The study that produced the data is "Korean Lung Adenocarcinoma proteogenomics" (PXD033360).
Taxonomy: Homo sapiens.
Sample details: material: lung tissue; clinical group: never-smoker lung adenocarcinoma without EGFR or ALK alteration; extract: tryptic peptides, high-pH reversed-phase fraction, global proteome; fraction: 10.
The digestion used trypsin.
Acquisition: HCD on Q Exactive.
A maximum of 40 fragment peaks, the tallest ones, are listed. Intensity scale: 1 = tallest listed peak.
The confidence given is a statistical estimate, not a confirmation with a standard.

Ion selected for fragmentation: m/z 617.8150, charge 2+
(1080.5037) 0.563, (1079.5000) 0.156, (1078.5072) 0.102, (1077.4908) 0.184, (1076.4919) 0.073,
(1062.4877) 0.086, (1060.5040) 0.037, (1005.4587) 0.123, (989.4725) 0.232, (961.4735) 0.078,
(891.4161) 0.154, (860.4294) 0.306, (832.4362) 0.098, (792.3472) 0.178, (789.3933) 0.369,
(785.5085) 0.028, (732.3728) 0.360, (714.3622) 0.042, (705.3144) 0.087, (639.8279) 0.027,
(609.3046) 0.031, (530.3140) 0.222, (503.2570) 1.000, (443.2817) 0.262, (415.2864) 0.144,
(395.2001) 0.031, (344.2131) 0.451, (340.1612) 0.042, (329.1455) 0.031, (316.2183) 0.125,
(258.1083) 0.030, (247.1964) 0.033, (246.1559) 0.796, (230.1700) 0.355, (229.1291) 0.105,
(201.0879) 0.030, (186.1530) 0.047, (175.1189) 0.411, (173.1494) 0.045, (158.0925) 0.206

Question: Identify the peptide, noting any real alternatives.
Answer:
* (+229.16)-NVSSDGAEAR, 0.99

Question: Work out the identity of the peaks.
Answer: 175.1189 -> y1, 246.1559 -> y2, 503.2570 -> y5, 705.3144 -> y7, 792.3472 -> y8, 891.4161 -> y9, 344.2131 -> b1, 443.2817 -> b2, 530.3140 -> b3, 732.3728 -> b5, 789.3933 -> b6, 860.4294 -> b7, 989.4725 -> b8, 1060.5040 -> b9, 158.0925 -> y1-NH3, 229.1291 -> y2-NH3, 714.3622 -> b5-H2O, 316.2183 -> a1, 415.2864 -> a2, 832.4362 -> a7, 961.4735 -> a8, 609.3046 -> prec-NH3++, 201.0879 -> internal AE, 258.1083 -> internal GAE, 329.1455 -> internal GAEA, 230.1700 -> tag ion